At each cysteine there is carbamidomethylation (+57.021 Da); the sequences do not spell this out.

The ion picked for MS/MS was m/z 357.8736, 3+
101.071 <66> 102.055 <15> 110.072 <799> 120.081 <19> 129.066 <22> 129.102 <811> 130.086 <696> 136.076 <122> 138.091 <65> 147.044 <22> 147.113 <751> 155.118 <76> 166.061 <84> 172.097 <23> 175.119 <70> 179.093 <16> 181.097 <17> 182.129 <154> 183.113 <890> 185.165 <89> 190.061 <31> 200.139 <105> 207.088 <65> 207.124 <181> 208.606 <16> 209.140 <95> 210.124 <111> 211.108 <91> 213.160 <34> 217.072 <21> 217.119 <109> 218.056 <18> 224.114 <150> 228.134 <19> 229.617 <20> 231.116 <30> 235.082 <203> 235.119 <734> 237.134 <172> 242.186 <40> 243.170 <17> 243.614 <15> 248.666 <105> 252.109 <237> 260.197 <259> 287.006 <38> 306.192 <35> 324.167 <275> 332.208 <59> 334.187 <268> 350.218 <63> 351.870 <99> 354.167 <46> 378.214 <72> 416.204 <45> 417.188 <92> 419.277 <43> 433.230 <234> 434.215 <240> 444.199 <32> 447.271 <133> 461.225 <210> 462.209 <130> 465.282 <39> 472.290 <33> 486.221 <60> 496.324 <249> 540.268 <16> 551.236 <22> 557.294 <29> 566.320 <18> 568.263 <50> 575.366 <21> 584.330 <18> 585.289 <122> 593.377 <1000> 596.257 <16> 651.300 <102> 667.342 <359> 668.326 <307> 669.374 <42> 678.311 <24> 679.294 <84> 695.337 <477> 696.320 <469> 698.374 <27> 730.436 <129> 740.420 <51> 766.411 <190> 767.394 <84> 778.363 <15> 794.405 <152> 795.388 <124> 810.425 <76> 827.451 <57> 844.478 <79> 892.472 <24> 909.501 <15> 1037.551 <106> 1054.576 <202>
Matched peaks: 147.113 is y1, 260.197 is y2, 496.324 is y4, 248.666 is y4^2+, 593.377 is y5, 730.436 is y6, 844.478 is y7, 228.134 is b2, 129.102 is y1-H2O, 130.086 is y1-NH3, 242.186 is y2-H2O, 243.170 is y2-NH3, 827.451 is y7-NH3, 210.124 is b2-H2O, 211.108 is b2-NH3, 324.167 is b3-H2O, 461.225 is b4-H2O, 462.209 is b4-NH3, 231.116 is b4-H2O^2+, 695.337 is b6-H2O, 696.320 is b6-NH3, 794.405 is b7-H2O, 795.388 is b7-NH3, 101.071 is a1, 200.139 is a2, 351.870 is precursor-H2O^3+, 185.165 is int(VI-CO), 207.124 is int(HP-CO), 209.140 is int(HV-CO), 213.160 is int(VI), 224.114 is int(NH-CO), 235.119 is int(HP), 237.134 is int(HV), 252.109 is int(NH), 334.187 is int(PHV), 350.218 is int(HVI), 447.271 is int(PHVI), 486.221 is int(NHPH), 110.072 is immonium H
Leading candidate: QVNHPHVIK, 99%
Explained intensity: 65%; Cleavages seen: 6 of 8; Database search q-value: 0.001; Protein: Proto-oncogene tyrosine-protein kinase receptor Ret (Ret, P35546); Protein positions: 782-790; Organism: Mus musculus

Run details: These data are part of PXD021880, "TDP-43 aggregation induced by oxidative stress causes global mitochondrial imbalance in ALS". Source organism: Mus musculus. Protease: trypsin. Source instrument: Q Exactive HF. Peaks come from MaxQuant's processed lists, in which most multiply charged fragments are given as 1+.